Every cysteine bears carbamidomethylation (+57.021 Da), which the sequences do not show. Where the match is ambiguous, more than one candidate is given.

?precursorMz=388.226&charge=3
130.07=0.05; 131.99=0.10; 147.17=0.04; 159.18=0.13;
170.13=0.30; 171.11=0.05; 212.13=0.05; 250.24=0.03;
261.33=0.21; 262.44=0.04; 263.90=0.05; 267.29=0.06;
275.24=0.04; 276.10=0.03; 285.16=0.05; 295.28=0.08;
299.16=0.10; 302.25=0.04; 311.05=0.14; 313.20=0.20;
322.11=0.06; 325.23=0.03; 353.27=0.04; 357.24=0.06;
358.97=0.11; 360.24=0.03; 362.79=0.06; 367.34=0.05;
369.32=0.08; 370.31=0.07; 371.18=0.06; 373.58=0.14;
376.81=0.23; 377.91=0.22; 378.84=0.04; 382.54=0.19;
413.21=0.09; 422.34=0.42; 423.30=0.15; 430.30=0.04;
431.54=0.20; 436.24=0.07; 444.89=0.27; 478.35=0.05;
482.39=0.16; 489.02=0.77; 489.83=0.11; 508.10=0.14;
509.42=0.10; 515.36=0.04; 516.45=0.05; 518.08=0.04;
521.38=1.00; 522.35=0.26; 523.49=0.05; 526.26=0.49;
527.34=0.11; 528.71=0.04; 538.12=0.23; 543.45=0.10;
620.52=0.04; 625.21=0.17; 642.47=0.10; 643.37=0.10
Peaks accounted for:
  147.17 y1
  159.18 imm W
  261.33 y4++
  275.24 y2
  311.05 y5++
  367.34 y6++
  382.54 precursor-H2O+++
  413.21 b3-NH3
  422.34 y3
  423.30 y3 13C
  430.30 b3
  431.54 y7++
  444.89 b7++
  489.02 y8++
  521.38 y4
  522.35 y4 13C
  543.45 b4
  620.52 y5
  642.47 b5
Proposed sequence: WDQLVVFKK, probability 99%
Modified residues: none; Matched intensity: 49%; Cleavages seen: 8 of 8; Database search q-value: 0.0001; Source protein: Uncharacterized protein (Tb07.13M20.420, Q57YA9); Protein positions: 287-295; Order not fixed by the main ion series: none

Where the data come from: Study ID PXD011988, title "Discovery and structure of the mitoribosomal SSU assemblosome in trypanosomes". Origin (species): Trypanosoma brucei brucei TREU927. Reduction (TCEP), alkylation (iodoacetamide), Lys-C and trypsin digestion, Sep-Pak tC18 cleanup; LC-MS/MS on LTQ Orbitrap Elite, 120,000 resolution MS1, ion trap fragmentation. Cleavage enzyme: trypsin. Measured on LTQ Orbitrap Elite. Fragments were measured at unit resolution, so match them within 0.5 m/z.